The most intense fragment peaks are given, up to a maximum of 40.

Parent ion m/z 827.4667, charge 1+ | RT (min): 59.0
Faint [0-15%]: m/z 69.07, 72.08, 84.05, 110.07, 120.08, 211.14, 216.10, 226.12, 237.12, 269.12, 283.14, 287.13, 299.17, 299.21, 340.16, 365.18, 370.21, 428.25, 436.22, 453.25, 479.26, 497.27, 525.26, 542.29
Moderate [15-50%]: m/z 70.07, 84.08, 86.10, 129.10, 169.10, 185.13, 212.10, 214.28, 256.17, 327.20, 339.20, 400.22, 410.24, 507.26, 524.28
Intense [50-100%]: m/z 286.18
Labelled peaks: 286.18 (y3+), 400.22 (y4+), 185.13 (b2+), 256.17 (b3+), 327.20 (b4+), 428.25 (b5+), 542.29 (b6+), 410.24 (b5-H2O+), 524.28 (b6-H2O+), 525.26 (b6-NH3+), 299.21 (a4+), 169.10 (int PA), 212.10 (int NP), 216.10 (int TN), 269.12 (int ATN-H2O), 283.14 (int NPA), 287.13 (int ATN), 70.07 (imm(P)), 72.08 (imm(V)), 86.10 (imm(L/I))
Top hit: ALAATNPAV
Match confidence: 99%
Modified residues: none
Elemental formula: C36H62N10O12
Backbone bonds with an ion: 5 of 8
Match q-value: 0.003
Protein: Cytoskeleton-associated protein 5 (CKAP5, Q14008)
Protein's organism: Homo sapiens

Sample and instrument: Organism of origin: Homo sapiens. Sample conditions: strain: HAP1; material: cultured cells; extract: HLA class I immunopeptides (W6/32 immunoprecipitation). No protease step here; the peptides were measured undigested. The measurements used Q Exactive HF as the mass spectrometer and HCD for fragmentation.